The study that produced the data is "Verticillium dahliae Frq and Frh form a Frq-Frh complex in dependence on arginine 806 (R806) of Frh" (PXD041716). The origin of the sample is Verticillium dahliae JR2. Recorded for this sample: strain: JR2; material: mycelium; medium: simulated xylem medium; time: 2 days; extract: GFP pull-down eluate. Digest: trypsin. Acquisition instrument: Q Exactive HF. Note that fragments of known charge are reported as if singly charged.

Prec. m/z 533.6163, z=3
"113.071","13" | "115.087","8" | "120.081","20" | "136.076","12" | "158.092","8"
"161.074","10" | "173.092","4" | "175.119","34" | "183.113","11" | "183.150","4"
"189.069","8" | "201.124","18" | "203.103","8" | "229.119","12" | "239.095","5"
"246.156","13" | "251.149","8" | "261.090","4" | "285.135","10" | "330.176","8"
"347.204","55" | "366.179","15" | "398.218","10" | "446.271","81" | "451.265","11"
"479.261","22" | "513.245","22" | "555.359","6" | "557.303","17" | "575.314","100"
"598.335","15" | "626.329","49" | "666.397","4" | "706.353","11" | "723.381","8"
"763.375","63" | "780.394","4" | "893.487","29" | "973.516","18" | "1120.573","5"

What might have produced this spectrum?
IDLHFPLGMEVTAR
Confidence in the match: near certain, 99%
Alternatives: n/a

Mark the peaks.
120.081 immonium F | 158.092 y1-NH3 | 161.074 GM-CO internal | 173.092 TA internal | 175.119 y1 | 189.069 GM internal | 201.124 a2 | 229.119 b2 | 246.156 y2 | 251.149 LH internal | 261.090 ME internal | 285.135 HF internal | 330.176 y3-NH3 | 347.204 y3 | 366.179 DLH internal | 398.218 LHF internal | 446.271 y4 | 451.265 a4 | 479.261 b4 | 513.245 DLHF internal | 557.303 y5-H2O | 575.314 y5 | 598.335 a5 | 626.329 b5 | 706.353 y6 | 723.381 b6 | 763.375 y7 | 893.487 b8 | 973.516 y9 | 1120.573 y10

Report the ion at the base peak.
m/z 575.314 corresponds to y5, i.e. the last 5 residues (EVTAR), charge 1+.

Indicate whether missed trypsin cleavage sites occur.
No missed sites.

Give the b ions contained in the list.
b2, b4, b5, b6 and b8.

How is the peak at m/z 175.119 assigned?
m/z 175.119, ion y1, the last residue (R), charge 1+.